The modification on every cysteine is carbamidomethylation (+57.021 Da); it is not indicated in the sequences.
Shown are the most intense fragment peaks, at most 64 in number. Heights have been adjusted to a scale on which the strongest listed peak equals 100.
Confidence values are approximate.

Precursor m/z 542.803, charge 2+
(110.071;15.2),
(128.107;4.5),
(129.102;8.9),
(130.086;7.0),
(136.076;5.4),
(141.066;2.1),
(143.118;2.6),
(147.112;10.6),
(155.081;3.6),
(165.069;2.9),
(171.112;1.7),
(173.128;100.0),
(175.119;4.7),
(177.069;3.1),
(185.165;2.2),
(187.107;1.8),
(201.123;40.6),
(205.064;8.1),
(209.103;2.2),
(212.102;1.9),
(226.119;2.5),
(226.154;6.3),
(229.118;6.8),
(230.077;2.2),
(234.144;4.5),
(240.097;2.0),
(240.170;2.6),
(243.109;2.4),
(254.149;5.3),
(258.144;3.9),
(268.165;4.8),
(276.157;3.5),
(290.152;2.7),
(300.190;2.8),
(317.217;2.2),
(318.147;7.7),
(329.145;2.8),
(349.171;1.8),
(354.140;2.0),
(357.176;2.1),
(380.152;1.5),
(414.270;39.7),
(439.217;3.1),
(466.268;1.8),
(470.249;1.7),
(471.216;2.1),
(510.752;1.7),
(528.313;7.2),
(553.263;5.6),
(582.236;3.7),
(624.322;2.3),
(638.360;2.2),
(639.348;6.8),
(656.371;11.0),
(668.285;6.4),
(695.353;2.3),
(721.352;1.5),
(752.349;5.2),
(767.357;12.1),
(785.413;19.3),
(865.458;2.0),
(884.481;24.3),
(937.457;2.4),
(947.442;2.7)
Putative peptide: SIVEQNPGIK (confidence 99%)
Matched intensity: 66%; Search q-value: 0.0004; Measured neutral mass: 1083.591 Da; Order not fixed by the main ion series: S1-I2, G8-I9
Peak assignments: 147.112 is y1+, 317.217 is y3+, 414.270 is y4+, 528.313 is y5+, 656.371 is y6+, 785.413 is y7+, 884.481 is y8+, 201.123 is b2+, 300.190 is b3+, 129.102 is y1-H2O+, 130.086 is y1-NH3+, 639.348 is y6-NH3+, 173.128 is a2+, 143.118 is internal-GI-CO, 155.081 is internal-PG, 171.112 is internal-GI, 212.102 is internal-NP, 229.118 is internal-VE, 243.109 is internal-QN, 268.165 is internal-PGI, 357.176 is internal-VEQ, 471.216 is internal-VEQN

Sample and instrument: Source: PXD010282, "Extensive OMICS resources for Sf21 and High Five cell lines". Organisms in this study: Spodoptera frugiperda and Trichoplusia ni. Recorded for this sample: strain: Sf21; material: cells; extract: tryptic peptides, high pH reversed-phase prefractionated; method: MaxQuant Andromeda peak list, HCD FTMS. The proteins were cleaved with trypsin. Note that fragments of known charge are reported as if singly charged.